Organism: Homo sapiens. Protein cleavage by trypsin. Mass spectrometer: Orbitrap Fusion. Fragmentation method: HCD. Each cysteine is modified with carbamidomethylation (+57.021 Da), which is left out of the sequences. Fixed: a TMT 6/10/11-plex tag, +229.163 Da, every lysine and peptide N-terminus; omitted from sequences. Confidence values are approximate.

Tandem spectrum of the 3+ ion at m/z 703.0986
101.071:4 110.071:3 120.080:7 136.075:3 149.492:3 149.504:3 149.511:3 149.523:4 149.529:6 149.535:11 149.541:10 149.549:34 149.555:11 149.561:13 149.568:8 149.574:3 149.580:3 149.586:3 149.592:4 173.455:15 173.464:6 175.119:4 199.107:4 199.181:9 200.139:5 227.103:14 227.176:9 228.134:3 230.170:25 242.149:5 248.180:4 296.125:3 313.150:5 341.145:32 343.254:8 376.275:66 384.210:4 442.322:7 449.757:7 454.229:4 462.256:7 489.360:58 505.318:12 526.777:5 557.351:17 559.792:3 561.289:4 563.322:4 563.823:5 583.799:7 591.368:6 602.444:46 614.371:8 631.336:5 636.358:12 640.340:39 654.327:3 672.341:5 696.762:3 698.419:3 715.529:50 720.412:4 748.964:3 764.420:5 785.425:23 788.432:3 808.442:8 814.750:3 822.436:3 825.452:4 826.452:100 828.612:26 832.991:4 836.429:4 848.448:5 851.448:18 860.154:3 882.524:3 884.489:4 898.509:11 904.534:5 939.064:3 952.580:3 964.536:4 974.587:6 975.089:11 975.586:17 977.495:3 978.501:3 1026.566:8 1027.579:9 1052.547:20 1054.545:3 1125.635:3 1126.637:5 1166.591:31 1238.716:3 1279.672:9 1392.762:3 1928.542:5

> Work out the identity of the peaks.
y1+ at 376.275 | y2+ at 489.360 | y3+ at 602.444 | y4+ at 715.529 | y5+ at 828.612 | b1+ at 343.254 | b2+ at 442.322 | b3+ at 557.351 | b4+ at 614.371 | b6+ at 826.452 | b8+ at 1052.547 | b9+ at 1166.591 | b10+ at 1279.672 | b11+ at 1392.762 | b6-H2O+ at 808.442 | internal PE-CO at 199.107 | internal II-CO at 199.181 | internal NI-CO at 200.139 | internal PE at 227.103 | internal II at 227.176 | internal NI at 228.134 | internal PEN at 341.145 | internal PENI at 454.229 | cleaved tag at 230.170

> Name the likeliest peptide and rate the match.
1) IVDGPDPENIILILK (0.99)

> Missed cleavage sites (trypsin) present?
None present.

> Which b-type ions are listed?
b1, b2, b3, b4, b6, b8, b9, b10 and b11.

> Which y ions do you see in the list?
y1, y2, y3, y4 and y5.